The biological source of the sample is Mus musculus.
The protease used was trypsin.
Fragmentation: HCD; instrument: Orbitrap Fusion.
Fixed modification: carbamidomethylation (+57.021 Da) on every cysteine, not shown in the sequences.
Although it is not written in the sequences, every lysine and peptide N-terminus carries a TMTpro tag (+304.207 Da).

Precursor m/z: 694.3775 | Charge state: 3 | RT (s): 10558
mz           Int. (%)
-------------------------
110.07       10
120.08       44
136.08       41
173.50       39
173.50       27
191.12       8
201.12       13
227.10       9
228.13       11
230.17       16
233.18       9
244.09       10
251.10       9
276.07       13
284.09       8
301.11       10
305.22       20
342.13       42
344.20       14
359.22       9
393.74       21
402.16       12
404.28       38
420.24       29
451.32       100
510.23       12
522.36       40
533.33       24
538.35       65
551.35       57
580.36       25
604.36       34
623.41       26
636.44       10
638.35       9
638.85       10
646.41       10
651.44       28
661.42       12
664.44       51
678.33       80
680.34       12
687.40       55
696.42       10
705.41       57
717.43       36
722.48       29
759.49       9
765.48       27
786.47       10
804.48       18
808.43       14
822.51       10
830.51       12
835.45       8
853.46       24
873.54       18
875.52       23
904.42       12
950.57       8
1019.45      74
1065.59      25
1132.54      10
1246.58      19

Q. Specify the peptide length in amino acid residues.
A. It contains 13 residues.

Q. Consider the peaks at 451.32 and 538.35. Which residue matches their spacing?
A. The gap comes to 87.03. The residue that fits is serine (S), residue mass 87.03.

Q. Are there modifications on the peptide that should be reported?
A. No, nothing to report.

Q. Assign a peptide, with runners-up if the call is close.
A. DEEPEDINIAISK, probability 90%

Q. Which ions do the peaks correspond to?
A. y1 at 451.32, b3 at 678.33, b6 at 1019.45, y2 at 538.35, int(PED) at 342.13, b1 at 420.24, y4 at 722.48, y3 at 651.44, tag ion at 305.22, b8 at 1246.58, b5 at 904.42, b7 at 1132.54
Probable second peptide in the scan: DLATVAFCDAQSTQEIHEK [z=4] - b2 at 533.33, y2 at 580.36, b3 at 604.36, b4 at 705.41, y3 at 717.43, b5 at 804.48, y4 at 830.51, b6 at 875.52